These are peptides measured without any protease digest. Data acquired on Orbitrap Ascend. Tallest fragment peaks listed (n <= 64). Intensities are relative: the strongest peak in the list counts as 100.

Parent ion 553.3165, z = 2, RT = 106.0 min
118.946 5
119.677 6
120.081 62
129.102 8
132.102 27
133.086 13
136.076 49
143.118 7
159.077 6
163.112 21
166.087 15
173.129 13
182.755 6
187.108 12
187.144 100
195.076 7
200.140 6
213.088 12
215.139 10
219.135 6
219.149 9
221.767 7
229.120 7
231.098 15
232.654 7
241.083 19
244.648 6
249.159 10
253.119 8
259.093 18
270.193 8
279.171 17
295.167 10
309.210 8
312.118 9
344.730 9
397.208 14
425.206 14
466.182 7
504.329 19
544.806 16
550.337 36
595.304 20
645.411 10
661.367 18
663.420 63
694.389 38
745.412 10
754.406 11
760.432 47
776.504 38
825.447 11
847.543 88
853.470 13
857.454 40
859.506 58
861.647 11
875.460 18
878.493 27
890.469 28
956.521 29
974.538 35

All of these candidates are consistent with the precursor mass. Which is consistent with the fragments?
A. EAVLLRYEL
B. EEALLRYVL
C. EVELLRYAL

Chosen: B (EEALLRYVL).

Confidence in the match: 99%
Annotation: 847.543 -> y7; 663.420 -> y5; 136.076 -> imm Y; 857.454 -> b7-H2O; 694.389 -> b6-H2O; 776.504 -> y6; 550.337 -> y4; 974.538 -> b8; 956.521 -> b8-H2O; 132.102 -> y1; 241.083 -> b2-H2O; 259.093 -> b2; 875.460 -> b7; 544.806 -> precursor-NH3++; 231.098 -> a2; 425.206 -> b4-H2O; 312.118 -> b3-H2O; 270.193 -> internal LR